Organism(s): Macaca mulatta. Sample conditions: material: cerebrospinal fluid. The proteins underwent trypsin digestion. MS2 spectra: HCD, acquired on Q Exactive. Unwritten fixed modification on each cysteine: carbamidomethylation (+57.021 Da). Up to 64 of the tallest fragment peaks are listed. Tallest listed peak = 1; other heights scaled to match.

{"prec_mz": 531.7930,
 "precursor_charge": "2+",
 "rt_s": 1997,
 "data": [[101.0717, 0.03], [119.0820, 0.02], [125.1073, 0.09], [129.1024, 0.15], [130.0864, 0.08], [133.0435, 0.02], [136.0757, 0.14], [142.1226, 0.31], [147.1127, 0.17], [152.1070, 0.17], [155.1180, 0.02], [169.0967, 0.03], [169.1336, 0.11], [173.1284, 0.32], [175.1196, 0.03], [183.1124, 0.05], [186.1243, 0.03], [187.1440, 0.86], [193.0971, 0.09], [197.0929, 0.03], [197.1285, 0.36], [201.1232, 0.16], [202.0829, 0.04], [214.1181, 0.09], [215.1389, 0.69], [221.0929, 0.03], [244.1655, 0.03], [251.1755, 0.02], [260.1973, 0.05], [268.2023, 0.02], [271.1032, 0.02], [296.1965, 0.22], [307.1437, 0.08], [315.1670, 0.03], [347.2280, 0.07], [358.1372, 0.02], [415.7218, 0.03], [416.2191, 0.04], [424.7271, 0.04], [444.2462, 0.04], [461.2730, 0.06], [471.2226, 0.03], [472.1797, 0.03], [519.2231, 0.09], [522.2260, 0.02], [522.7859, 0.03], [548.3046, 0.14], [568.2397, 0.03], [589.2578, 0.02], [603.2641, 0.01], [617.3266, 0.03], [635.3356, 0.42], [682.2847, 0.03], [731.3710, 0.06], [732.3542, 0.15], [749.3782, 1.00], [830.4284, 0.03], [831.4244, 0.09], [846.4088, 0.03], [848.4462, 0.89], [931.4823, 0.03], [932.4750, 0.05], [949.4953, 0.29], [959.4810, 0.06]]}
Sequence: LTVNSSNSIK
ID confidence: high
Modified residues: none; Elemental formula: C44H79N13O17; Calculated monoisotopic mass: 1061.5717 Da; Precursor mass error: -0.2 ppm; Explained intensity: 80%; Cleavages seen: 9 of 9; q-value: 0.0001; Measured neutral mass: 1061.571 Da; Order taken from the database: none
Peaks accounted for: 129.1024 is y1-H2O | 130.0864 is y1-NH3 | 147.1127 is y1 | 173.1284 is int(TV-CO) | 183.1124 is int(TV-H2O) | 186.1243 is int(VN-CO) | 187.1440 is a2 | 197.1285 is b2-H2O | 201.1232 is int(TV) | 202.0829 is int(NS) | 214.1181 is int(VN) | 215.1389 is b2 | 260.1973 is y2 | 296.1965 is b3-H2O | 315.1670 is int(TVN) | 347.2280 is y3 | 415.7218 is y8-H2O++ | 424.7271 is y8++ | 444.2462 is y4-NH3 | 461.2730 is y4 | 522.7859 is parent-H2O++ | 548.3046 is y5 | 617.3266 is y6-H2O | 635.3356 is y6 | 731.3710 is y7-H2O | 732.3542 is y7-NH3 | 749.3782 is y7 | 830.4284 is y8-H2O | 831.4244 is y8-NH3 | 848.4462 is y8 | 931.4823 is y9-H2O | 932.4750 is y9-NH3 | 949.4953 is y9